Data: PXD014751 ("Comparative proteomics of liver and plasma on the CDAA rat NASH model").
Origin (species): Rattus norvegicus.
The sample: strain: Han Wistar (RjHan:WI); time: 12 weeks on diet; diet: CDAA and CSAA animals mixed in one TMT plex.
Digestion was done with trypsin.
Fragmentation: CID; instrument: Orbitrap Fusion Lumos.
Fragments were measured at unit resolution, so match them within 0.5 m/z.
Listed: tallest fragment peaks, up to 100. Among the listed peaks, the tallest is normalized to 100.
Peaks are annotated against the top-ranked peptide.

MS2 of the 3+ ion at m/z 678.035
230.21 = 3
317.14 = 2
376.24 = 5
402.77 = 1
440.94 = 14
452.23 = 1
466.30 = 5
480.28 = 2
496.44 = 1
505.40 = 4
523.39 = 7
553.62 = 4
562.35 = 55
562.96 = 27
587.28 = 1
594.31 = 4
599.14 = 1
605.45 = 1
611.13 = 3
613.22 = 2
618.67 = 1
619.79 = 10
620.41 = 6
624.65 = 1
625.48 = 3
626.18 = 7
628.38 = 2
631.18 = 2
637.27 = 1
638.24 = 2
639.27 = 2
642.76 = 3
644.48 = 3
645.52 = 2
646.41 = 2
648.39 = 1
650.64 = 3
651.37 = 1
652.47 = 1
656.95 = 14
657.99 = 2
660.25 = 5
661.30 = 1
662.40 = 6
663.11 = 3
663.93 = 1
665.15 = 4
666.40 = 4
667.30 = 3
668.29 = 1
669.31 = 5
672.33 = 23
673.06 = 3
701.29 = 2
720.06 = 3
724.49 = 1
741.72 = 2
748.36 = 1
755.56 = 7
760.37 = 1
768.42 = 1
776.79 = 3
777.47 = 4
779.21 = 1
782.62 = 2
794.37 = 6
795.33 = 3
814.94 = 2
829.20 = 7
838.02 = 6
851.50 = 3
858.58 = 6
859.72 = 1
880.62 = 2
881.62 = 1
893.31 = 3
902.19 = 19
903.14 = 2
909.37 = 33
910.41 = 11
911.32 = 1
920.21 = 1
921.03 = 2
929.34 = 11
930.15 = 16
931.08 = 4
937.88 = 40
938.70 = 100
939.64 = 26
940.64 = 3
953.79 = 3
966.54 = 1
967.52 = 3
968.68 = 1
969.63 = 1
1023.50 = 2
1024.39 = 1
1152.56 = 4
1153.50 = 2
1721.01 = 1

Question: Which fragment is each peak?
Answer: y1+ +K[TMT6plex] at 376.24, y2+ +F at 523.39, y3++ +K[TMT6plex] at 440.94, y5++ +NE at 562.35, y6++ +D at 619.79, y8++ +AE at 720.06, y10++ +YN at 858.58, b1+ +[TMT6plex]-S at 317.14, b3+ +YN at 594.31, b4+ +A at 665.15, b5+ +E at 794.37, b6+ +D at 909.37, b7+ +N at 1023.50, b8+ +E at 1152.56, b9++ +K[TMT6plex] at 755.56, b10++ +F at 829.20, parent-H2O+++ at 672.33, b5+ isotope at 795.33, b6+ isotope at 910.41, b7+ isotope at 1024.39, b8+ isotope at 1153.50

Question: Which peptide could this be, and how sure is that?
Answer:
#1 [TMT6plex]-SYNAEDNEK[TMT6plex]FK[TMT6plex] | 0.99

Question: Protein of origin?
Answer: CXXC motif containing zinc binding protein (Czib, Q498R7), residues 85 to 95 (other genes whose proteins hold it: 1).

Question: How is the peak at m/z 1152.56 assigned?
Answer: Peak at m/z 1152.56, assigned b8+: the first 8 residues (SYNAEDNE), charge 1+.